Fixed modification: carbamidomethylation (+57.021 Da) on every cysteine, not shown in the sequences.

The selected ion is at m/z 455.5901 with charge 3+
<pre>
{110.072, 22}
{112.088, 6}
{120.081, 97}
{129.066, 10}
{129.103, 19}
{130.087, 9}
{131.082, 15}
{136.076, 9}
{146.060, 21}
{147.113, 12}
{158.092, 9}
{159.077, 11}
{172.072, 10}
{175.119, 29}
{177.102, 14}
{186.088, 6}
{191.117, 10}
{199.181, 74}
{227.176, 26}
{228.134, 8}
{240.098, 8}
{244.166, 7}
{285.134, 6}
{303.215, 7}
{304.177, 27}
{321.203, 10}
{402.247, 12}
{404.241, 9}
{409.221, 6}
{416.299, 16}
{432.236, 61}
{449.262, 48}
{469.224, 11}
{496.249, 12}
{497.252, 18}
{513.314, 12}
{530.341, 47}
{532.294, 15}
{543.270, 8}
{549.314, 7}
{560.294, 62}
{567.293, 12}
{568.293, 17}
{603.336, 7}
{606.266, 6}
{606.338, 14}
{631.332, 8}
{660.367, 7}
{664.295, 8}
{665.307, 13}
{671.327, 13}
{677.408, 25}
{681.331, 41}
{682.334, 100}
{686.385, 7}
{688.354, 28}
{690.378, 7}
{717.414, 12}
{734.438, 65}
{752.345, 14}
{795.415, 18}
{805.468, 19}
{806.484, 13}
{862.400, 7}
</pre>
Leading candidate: RFQQAGFNLRK
Assignment confidence: 99%
Runners-up: none in contention
Mods: none; Molecular formula: C61H97N21O15; Theoretical neutral mass: 1363.7473 Da; Error: +0.9 ppm; Intensity explained: 44%; Organism: Homo sapiens
Peak assignments:
ion	m/z
y1	147.113
y2	303.215
y3	416.299
y4	530.341
y5	677.408
y6	734.438
y7	805.468
b2	304.177
b3	432.236
b4	560.294
b5	631.332
b6	688.354
y1-H2O	129.103
y1-NH3	130.087
y4-NH3	513.314
b4-NH3	543.270
b6-NH3	671.327
a3	404.241
a5	603.336
internal-AG	129.066
internal-NL	228.134
imm(R-NH3)	112.088
imm(F)	120.081
Apparently also in the isolation window: LLNASAYR/2 at m/z 454.25, with y1 175.119, b2 227.176, y3 409.221, y4 496.249, y5 567.293, y6 681.331

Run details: The sample is from Homo sapiens. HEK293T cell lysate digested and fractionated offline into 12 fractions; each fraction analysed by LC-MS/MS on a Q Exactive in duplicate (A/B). Sample conditions: strain: HEK293T; material: cells; method: Q Exactive, data-dependent MS/MS. Digest: trypsin. For these spectra the fragmentation method was HCD.